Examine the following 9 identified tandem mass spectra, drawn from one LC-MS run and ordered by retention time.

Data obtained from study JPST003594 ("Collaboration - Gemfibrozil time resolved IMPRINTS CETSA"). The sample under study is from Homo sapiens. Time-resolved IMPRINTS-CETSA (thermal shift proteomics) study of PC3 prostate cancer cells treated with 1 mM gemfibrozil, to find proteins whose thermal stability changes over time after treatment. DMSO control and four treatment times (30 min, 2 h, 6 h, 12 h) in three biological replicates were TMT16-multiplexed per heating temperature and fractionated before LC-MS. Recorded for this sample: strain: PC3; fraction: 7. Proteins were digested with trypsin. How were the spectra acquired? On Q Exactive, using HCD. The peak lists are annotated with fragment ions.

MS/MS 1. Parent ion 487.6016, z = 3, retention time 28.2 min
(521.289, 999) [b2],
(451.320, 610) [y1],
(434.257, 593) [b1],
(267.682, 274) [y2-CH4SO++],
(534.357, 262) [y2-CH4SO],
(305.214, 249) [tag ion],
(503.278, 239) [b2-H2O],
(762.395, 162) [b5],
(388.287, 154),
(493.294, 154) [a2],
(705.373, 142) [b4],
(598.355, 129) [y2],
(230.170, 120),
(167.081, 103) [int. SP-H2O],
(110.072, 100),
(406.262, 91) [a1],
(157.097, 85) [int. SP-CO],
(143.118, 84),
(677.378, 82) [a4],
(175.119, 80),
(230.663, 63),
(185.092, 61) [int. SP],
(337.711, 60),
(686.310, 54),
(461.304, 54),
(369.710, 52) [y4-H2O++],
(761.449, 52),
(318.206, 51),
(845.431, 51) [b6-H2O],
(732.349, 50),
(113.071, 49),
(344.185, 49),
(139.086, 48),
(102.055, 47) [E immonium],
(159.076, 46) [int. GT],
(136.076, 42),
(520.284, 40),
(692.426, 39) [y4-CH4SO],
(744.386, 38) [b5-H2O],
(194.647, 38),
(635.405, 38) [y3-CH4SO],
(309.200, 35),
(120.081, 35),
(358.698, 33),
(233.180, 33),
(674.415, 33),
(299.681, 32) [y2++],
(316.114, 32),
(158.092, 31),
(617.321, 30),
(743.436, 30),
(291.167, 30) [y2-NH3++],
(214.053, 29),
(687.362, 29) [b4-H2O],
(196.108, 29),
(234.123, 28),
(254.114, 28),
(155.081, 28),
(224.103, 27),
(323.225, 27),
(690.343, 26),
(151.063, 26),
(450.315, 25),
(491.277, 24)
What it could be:
* (tmtpro)-ESPSGTM(ox)K(tmtpro) - very strong

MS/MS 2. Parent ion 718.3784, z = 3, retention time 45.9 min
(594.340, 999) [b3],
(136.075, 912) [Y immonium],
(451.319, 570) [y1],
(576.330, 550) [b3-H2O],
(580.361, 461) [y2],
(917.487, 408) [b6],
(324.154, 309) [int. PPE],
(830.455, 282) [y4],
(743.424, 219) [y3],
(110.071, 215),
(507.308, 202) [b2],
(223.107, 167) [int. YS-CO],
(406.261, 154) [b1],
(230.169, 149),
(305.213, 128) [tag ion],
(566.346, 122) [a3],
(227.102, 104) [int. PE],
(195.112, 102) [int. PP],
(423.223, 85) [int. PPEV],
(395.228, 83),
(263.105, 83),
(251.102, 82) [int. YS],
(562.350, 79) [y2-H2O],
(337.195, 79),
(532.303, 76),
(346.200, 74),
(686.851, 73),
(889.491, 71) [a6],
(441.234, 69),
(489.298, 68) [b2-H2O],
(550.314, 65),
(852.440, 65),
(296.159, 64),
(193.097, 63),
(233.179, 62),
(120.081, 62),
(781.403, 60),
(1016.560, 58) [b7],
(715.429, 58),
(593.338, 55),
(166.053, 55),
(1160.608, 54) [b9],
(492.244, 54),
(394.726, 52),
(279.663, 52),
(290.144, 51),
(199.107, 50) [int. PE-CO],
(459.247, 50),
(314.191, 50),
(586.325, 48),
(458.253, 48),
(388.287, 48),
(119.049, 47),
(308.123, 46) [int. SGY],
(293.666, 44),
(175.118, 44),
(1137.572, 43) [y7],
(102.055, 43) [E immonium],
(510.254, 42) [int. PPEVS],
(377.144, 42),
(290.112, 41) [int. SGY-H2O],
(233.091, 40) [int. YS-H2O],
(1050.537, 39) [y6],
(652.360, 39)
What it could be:
* (tmtpro)-TTSPPEVSGYSYEK(tmtpro) - very strong

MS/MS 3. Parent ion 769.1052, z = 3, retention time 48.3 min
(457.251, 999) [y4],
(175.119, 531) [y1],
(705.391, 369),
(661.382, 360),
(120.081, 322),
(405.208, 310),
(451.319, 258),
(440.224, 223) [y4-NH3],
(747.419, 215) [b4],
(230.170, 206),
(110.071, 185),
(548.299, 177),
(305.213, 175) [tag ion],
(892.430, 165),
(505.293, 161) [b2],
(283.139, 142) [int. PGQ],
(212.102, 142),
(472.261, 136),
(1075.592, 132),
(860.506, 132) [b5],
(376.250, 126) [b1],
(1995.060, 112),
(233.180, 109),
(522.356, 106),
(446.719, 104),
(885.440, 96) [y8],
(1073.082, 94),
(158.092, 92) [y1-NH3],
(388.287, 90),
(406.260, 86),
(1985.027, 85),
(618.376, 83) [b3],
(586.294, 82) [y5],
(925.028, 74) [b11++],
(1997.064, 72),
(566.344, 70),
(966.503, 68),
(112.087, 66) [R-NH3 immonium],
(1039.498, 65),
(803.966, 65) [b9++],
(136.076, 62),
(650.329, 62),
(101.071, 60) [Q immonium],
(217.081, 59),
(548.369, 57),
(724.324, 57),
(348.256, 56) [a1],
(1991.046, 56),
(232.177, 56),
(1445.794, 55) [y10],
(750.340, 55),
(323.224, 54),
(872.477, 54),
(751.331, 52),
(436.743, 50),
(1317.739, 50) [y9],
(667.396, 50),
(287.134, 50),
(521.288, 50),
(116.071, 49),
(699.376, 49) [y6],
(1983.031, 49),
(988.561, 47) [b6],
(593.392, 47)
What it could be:
* (tmtpro)-AELEIQK(tmtpro)DALEPGQR - very strong

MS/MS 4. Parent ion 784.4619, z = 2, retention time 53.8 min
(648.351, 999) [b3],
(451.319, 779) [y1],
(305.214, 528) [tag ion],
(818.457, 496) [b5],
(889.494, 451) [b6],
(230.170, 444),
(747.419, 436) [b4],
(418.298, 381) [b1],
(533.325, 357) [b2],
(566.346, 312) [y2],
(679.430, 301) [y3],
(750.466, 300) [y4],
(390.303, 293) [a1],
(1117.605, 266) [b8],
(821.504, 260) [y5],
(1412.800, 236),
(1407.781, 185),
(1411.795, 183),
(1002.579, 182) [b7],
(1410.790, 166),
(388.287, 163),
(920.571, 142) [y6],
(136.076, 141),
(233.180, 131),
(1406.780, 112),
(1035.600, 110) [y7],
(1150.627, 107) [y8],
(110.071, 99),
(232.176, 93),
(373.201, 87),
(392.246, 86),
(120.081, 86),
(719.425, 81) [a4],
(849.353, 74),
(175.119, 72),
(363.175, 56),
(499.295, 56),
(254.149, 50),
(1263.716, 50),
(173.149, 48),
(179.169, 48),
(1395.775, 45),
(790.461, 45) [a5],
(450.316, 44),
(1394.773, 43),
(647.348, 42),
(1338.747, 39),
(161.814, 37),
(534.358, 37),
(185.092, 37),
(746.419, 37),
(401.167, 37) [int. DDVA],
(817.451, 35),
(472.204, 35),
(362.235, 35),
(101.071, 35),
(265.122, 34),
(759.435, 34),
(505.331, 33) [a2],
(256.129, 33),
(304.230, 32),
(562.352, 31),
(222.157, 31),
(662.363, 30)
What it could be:
* (tmtpro)-IDDVAALDK(tmtpro) - very strong

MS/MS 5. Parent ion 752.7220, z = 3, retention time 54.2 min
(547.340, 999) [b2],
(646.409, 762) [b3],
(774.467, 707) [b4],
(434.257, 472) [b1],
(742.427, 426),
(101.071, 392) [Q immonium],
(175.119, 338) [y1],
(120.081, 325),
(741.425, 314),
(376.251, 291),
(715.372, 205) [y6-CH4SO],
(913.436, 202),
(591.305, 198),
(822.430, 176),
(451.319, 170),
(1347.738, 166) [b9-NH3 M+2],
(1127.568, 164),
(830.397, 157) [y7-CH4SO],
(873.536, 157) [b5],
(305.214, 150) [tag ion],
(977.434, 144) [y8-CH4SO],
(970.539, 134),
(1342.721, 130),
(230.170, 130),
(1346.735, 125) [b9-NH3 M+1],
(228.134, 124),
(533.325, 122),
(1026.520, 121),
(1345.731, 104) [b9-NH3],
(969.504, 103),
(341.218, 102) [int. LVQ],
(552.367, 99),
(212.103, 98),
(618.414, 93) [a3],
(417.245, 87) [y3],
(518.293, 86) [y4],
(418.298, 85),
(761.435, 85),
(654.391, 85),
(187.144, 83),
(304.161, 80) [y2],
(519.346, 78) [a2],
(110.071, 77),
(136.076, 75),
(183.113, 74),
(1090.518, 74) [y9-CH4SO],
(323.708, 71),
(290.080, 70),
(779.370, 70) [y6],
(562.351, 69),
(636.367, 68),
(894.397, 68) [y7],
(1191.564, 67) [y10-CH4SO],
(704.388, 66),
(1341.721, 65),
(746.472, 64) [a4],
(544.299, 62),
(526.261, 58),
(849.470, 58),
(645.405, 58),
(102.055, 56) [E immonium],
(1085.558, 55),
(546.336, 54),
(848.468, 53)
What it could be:
* (tmtpro)-ELVQVQTLM(ox)DNM(ox)TLER - very strong
Probable co-eluting peptide: (tmtpro)-LDIDSPPITAR, charge 2, m/z 751.43; its peaks: b2 533.325, y6 654.391, y7 741.425, b4 761.435, b5 848.468

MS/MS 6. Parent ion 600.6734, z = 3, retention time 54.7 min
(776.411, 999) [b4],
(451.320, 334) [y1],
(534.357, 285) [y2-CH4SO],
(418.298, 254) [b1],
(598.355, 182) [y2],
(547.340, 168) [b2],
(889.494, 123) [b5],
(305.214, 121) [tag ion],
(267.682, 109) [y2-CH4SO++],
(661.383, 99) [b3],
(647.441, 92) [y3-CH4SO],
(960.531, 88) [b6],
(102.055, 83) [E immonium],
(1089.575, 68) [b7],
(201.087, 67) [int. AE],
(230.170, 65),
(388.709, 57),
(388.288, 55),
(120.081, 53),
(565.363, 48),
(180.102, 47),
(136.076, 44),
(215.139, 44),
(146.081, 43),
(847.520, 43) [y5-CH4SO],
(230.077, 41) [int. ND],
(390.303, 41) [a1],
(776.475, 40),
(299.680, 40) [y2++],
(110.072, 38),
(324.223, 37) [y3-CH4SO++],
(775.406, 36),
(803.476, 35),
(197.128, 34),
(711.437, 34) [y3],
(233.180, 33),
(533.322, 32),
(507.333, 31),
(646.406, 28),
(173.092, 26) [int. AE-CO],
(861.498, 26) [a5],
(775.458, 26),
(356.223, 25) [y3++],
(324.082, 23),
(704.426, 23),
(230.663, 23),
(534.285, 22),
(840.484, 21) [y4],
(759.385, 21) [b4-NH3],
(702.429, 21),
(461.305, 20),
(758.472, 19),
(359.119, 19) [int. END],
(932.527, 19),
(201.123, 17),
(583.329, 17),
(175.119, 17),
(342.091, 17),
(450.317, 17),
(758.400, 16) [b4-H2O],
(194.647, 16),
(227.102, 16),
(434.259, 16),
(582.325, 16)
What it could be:
* (tmtpro)-LENDIAEIM(ox)K(tmtpro) - very strong

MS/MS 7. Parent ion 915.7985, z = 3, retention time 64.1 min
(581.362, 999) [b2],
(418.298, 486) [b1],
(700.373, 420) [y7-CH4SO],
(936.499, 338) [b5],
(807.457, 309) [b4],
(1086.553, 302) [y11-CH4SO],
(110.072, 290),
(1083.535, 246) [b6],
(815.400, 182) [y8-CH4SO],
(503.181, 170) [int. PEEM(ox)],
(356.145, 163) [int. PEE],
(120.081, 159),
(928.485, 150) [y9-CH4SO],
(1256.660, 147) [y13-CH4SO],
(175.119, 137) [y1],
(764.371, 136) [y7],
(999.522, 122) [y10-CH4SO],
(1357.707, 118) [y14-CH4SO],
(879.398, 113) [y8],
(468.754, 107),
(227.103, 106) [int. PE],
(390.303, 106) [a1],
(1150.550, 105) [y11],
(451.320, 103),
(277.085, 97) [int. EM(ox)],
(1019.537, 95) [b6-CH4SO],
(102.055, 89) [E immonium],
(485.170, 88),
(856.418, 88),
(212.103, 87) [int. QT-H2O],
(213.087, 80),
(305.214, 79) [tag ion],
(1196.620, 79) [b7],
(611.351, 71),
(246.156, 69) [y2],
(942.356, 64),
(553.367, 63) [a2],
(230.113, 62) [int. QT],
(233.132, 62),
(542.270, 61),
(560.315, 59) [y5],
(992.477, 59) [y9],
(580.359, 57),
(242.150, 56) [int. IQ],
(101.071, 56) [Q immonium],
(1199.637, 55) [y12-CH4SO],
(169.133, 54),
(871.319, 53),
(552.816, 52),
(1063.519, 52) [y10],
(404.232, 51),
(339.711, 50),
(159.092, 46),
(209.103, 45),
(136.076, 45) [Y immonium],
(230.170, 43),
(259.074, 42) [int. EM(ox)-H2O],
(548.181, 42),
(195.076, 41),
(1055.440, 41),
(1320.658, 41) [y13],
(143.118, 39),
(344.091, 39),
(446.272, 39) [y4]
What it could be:
* (tmtpro)-IYPEEM(ox)IQTGISAIDGM(ox)NSIAR - very strong

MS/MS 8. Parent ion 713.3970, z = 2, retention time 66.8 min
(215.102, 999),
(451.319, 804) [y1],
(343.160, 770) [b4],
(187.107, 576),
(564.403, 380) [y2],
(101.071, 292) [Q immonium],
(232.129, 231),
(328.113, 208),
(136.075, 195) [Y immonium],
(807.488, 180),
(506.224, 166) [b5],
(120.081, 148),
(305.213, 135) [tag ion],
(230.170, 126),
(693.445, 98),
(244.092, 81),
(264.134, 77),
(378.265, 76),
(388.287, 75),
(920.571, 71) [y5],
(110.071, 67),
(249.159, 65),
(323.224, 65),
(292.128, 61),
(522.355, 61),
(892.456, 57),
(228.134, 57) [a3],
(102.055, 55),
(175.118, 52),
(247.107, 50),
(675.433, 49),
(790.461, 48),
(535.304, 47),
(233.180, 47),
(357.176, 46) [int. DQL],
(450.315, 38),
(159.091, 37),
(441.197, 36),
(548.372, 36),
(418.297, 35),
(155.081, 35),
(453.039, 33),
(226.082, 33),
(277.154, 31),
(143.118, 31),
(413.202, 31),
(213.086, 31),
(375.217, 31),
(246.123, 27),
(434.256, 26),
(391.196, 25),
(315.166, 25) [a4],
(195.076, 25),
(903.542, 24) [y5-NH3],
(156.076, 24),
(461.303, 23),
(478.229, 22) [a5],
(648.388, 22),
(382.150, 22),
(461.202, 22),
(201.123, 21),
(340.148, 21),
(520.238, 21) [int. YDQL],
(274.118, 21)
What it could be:
* (ac)-AAASYDQLLK(tmtpro) - strong

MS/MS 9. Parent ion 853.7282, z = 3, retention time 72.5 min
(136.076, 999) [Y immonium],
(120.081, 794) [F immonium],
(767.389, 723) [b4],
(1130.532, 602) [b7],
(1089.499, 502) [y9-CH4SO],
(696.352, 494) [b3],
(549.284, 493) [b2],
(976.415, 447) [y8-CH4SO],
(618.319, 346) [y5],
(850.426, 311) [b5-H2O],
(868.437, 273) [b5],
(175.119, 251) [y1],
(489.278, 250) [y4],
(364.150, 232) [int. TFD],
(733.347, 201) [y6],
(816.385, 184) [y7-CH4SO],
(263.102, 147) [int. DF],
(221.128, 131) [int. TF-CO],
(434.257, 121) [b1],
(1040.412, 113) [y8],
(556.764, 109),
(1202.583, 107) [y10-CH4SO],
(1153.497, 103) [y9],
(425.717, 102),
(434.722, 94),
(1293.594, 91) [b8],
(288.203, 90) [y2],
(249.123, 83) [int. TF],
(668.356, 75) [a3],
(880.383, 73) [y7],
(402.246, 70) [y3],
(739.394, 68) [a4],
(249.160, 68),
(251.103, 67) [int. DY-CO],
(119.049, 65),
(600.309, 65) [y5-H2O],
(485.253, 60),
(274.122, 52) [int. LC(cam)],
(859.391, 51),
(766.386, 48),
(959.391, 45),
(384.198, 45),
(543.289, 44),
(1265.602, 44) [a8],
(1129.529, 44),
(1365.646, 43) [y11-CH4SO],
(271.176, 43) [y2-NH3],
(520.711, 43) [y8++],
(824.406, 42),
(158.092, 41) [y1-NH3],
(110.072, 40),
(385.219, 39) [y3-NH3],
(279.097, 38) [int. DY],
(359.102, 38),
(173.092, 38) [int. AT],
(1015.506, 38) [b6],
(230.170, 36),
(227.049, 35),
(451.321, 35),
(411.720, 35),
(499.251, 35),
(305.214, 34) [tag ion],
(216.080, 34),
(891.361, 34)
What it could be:
* (tmtpro)-EDFATFDYILC(cam)M(ox)DESNLR - very strong